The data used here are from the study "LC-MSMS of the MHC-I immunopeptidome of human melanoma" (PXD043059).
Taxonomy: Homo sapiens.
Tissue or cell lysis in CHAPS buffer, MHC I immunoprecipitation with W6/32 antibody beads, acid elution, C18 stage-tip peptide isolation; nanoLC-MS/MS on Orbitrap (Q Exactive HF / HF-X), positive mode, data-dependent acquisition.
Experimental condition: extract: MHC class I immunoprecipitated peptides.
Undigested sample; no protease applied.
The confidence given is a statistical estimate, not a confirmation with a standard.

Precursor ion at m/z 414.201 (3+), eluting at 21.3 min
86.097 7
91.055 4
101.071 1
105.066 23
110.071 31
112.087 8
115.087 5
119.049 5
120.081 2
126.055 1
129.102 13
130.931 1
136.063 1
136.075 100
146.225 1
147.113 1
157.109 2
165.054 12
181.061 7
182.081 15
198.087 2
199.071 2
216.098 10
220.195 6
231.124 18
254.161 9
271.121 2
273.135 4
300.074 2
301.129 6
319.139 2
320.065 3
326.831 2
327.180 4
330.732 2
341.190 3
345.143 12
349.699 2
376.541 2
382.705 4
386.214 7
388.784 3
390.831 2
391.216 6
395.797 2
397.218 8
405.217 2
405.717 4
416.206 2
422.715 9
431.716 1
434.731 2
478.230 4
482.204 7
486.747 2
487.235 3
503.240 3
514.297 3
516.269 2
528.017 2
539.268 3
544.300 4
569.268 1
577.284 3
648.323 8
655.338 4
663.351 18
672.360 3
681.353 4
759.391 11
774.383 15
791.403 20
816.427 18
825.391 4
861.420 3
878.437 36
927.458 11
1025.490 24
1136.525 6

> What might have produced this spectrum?
SQMRQKHYY (0.99)

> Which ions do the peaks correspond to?
182.081 [y1] | 345.143 [y2] | 482.204 [y3] | 1025.490 [y7] | 577.284 [y8++] | 216.098 [b2] | 503.240 [b4] | 759.391 [b6] | 1136.525 [y8-NH3] | 198.087 [b2-H2O] | 199.071 [b2-NH3] | 878.437 [b7-H2O] | 319.139 [a3] | 273.135 [internal HY-CO] | 301.129 [internal HY] | 416.206 [internal QMR] | 544.300 [internal MRQK] | 101.071 [imm. Q] | 110.071 [imm. H] | 112.087 [imm. R-NH3] | 136.075 [imm. Y]

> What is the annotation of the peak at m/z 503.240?
The peak at m/z 503.240 is assigned to b4, which represents the first 4 residues (SQMR), charge 1+.

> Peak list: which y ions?
y1, y2, y3, y7 and y8.

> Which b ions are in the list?
b2, b4 and b6.

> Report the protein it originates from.
Interleukin-1 receptor accessory protein-like 1 (IL1RAPL1, Q9NZN1), residues 617 to 625.